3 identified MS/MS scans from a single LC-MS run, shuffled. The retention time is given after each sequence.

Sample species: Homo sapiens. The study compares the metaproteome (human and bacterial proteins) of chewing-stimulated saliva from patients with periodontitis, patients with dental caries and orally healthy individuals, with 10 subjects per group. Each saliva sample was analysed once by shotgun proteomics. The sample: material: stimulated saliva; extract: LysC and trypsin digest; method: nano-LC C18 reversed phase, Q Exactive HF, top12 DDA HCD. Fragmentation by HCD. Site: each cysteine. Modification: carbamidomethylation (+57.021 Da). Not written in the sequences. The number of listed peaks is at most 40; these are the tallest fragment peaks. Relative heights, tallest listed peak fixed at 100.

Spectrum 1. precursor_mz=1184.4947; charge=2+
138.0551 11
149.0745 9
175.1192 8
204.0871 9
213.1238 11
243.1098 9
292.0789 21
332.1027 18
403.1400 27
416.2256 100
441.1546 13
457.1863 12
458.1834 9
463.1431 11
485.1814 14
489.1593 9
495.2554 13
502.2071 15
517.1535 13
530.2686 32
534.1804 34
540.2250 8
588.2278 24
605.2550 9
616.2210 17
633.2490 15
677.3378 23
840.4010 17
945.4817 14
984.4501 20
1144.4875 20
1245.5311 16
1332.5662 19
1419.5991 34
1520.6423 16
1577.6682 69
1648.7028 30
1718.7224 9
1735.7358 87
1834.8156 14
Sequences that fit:
1. MCGNAVSAGTSSTCGSYFNPGSR: 99%
Fragment matches: y4 (416.2256), y17 (1735.7358), y15 (1577.6682), y13 (1419.5991), b5 (534.1804), y5 (530.2686), y16 (1648.7028), int. CGNA (403.1400), y6 (677.3378), b2 (292.0789), y10 (1144.4875), y9 (984.4501), y12 (1332.5662), int. CGN (332.1027), y7 (840.4010), b6-NH3 (616.2210), y11 (1245.5311), y14 (1520.6423), b6 (633.2490), y18 (1834.8156), b5-NH3 (517.1535), b4 (463.1431), a6 (605.2550), y17-NH3 (1718.7224), int. GNA (243.1098), y1 (175.1192)
RT: 85.6 min

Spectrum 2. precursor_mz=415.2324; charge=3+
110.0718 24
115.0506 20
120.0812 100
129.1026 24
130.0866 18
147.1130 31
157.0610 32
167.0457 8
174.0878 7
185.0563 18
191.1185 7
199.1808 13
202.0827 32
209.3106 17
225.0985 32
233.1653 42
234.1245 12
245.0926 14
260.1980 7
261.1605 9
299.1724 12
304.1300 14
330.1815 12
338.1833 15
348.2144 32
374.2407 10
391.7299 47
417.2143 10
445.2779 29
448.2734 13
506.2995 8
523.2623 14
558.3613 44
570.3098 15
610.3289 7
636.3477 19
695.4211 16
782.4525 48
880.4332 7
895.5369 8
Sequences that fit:
1. SNFISHLANIK: 99%
Fragment matches: Imm-F (120.0812), y7 (782.4525), y7²⁺ (391.7299), y5 (558.3613), int. FI-CO (233.1653), y6²⁺ (348.2144), int. SH (225.0985), b2 (202.0827), y1 (147.1130), y4 (445.2779), y1-H2O (129.1026), Imm-H (110.0718), y1-NH3 (130.0866), b2-NH3 (185.0563), y6 (695.4211), y10-NH3²⁺ (570.3098), int. ISH (338.1833), y8²⁺ (448.2734), int. LAN (299.1724), y3 (374.2407), int. FI (261.1605), y8 (895.5369), y2 (260.1980), a2 (174.0878)
RT: 99.1 min

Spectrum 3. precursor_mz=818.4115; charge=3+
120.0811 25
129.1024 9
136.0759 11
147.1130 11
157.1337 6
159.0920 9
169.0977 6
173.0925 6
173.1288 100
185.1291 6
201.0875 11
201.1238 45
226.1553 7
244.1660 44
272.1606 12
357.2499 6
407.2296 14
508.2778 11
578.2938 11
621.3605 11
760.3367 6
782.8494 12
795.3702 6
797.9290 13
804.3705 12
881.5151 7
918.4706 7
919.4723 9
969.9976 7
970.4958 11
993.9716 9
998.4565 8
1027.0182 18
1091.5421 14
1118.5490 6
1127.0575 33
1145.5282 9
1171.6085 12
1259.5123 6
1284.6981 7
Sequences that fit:
1. SLAENTQDVRDDDIFIITYPK: 99%
Fragment matches: a2 (173.1288), b2 (201.1238), y2 (244.1660), y19²⁺ (1127.0575), Imm-F (120.0811), y17²⁺ (1027.0182), y3 (407.2296), y18²⁺ (1091.5421), y13²⁺ (797.9290), b3 (272.1606), y4 (508.2778), y5 (621.3605), int. AE (201.0875), Imm-Y (136.0759), y1 (147.1130), y16²⁺+i (970.4958), y15²⁺ (919.4723), y1-H2O (129.1024), y16²⁺ (969.9976), y2-H2O (226.1553), y7 (881.5151), int. AE-CO (173.0925), y19-NH3²⁺ (1118.5490), int. LA (185.1291), int. LA-CO (157.1337)
RT: 130.9 min